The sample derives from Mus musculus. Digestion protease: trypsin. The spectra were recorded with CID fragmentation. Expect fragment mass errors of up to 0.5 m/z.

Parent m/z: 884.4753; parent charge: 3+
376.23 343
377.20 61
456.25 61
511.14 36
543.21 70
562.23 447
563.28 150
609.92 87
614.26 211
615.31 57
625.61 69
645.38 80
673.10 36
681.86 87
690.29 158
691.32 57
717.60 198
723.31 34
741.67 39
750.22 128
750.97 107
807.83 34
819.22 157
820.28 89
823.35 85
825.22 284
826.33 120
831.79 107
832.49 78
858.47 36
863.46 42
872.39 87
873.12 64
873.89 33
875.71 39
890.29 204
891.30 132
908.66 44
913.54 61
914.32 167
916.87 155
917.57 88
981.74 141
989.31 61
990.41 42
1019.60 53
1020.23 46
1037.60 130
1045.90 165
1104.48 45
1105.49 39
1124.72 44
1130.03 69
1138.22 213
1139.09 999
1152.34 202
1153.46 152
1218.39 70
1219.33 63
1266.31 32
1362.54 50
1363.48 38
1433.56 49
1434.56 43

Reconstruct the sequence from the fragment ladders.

At charge 3+, a precursor m/z of 884.4753 gives a neutral mass of 2650.404 Da.

Stepping through the y ions from the C-terminus, beginning from water plus a proton (19.018):
y1 376.23: +357.21 = K(+229.16)
y2 562.23: +186.00 = W
y3 690.29: +128.06 = Q
y4 819.22: +128.93 = E
y5 890.29: +71.07 = A
y6 989.31: +99.02 = V
y7 1104.48: +115.17 = D
y8 1218.39: +113.91 = N
Final y -> MH+: 1433.02 = residues not identified by this step

b series | from N-terminus | start H+ (1.007):
b2 456.25: +455.24 = a mass that would fit E + P, or L/I + L/I, after taking off the terminal +229.16
b3 543.21: +86.96 = S
b4 614.26: +71.05 = A
b6 825.22: +210.96 = a mass that would fit N + P
b8 1037.60: +212.38 = a mass that would fit D + P, or L/I + V
b9 1152.34: +114.74 = D
b11 1362.54: +210.20 = a mass that would fit L/I + P
b12 1433.56: +71.02 = A

Combined: [gap 455.24]SA[gap 210.96][gap 212.38]D[gap 210.20]ANDVAEQWK[+229.1629]. These steps give only the mass of each gap.

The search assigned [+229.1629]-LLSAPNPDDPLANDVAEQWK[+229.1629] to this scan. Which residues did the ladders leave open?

[+229.1629]-LL accounts for the 455.24 gap (calc. 455.331).
PN accounts for the 210.96 gap (calc. 211.096).
PD accounts for the 212.38 gap (calc. 212.080).
PL accounts for the 210.20 gap (calc. 210.137).
The whole peptide comes to 2650.401 Da, against 2650.404 measured.

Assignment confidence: very high
Identified fragments: 376.23: y1; 562.23: y2; 690.29: y3; 819.22: y4; 890.29: y5; 989.31: y6; 1104.48: y7; 1218.39: y8; 609.92: y8^2; 645.38: y9^2; 750.22: y11^2; 807.83: y12^2; 914.32: y14^2; 456.25: b2; 543.21: b3; 614.26: b4; 825.22: b6; 1037.60: b8; 1152.34: b9; 1362.54: b11; 681.86: b11^2; 1433.56: b12; 717.60: b12^2; 831.79: b14^2; 916.87: b16^2; 981.74: b17^2; 872.39: y5-H2O or b15-H2O^2; 1045.90: b18^2 or y17-H2O^2; 377.20: y1 isotope; 563.28: y2 isotope; 615.31: b4 isotope; 691.32: y3 isotope; 820.28: y4 isotope; 826.33: b6 isotope; 891.30: y5 isotope; 990.41: y6 isotope; 1105.49: y7 isotope; 1153.46: b9 isotope; 1219.33: y8 isotope; 1363.48: b11 isotope; 1434.56: b12 isotope